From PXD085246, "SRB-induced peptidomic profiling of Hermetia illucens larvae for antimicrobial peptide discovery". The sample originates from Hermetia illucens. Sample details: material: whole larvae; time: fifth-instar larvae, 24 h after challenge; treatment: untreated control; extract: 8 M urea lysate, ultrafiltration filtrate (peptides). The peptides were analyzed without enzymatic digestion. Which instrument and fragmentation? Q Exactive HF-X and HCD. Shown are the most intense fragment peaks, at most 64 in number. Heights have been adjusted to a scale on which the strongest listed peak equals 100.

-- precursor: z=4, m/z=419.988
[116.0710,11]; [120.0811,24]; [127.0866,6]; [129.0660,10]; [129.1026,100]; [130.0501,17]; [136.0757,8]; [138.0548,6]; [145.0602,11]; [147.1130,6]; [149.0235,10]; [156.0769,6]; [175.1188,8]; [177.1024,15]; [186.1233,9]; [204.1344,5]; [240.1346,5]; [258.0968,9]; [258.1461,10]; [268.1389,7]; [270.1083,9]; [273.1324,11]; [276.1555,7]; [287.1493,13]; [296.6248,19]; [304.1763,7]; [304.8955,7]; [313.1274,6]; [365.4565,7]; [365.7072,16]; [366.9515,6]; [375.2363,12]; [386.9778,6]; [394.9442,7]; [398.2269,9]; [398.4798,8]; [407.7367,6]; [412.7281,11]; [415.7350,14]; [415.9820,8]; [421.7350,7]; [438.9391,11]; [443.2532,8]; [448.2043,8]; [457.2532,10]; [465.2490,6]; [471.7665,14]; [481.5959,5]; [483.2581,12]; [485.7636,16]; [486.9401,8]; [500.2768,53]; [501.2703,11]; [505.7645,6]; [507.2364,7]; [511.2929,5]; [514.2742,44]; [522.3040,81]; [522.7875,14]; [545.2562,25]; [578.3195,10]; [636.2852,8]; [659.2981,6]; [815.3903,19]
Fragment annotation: y3 +RIS 375.2363 | y4 +F 522.3040 | b1 +[Acetyl]-S 130.0501 | b2 +K 258.1461 | b8²⁺ 421.7350 | b9²⁺ +A 457.2532 | b10²⁺ +G 485.7636 | b11²⁺ +G 514.2742 | b12²⁺ +K 578.3195 | b14³⁺ +FR 486.9401 | b2-H2O 240.1346 | b8-H2O²⁺ 412.7281 | b11-NH3²⁺ 505.7645 | precursor-NH3⁴⁺ 415.7350 | imm(F) 120.0811 | precursor-NH3⁴⁺ iso1 415.9820
Putative peptide: [Acetyl]-SKRGRGGTAGGKFRIS, almost certain
Theoretical neutral mass: 1675.9230 Da
Matched intensity: 33%
Backbone bonds with an ion: 9 of 15
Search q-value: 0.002
Protein's organism: Hermetia illucens
Measured neutral mass: 1675.923 Da
Order taken from the database: R3-T8, I15-S16